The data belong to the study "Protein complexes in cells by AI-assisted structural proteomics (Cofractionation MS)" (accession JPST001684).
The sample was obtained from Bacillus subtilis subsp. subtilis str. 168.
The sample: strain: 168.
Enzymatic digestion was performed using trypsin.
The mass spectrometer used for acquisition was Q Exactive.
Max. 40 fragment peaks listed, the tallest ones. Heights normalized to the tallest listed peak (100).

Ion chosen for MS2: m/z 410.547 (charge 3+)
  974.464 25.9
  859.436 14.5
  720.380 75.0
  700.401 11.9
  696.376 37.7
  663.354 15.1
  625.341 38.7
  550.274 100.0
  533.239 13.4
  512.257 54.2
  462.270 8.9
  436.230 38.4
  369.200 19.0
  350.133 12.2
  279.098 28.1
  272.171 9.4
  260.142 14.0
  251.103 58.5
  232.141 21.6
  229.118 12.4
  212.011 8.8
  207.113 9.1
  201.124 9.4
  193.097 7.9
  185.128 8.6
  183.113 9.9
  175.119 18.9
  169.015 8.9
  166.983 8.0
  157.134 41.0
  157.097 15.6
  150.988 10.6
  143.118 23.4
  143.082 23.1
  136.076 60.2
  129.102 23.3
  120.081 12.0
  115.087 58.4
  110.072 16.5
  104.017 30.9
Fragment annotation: [(175.119, "y1+"), (232.141, "y2+"), (369.200, "y3+"), (512.257, "y4+"), (625.341, "y5+"), (696.376, "y6+"), (859.436, "y7+"), (974.464, "y8+"), (143.082, "b2+"), (115.087, "a2+"), (350.133, "int. DYA"), (110.072, "imm. H"), (136.076, "imm. Y")]
Top hit: AAIDYAIE[Methyl]HGR
Estimated confidence: very likely, 90%
Molecular formula: C54H84N16O17
Bonds covered: 9 of 10
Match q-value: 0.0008
Protein: Isocitrate dehydrogenase [NADP] (icd, P39126)
Residues: 203-213
Measured neutral mass: 1228.619 Da
Stretches of unproven order: none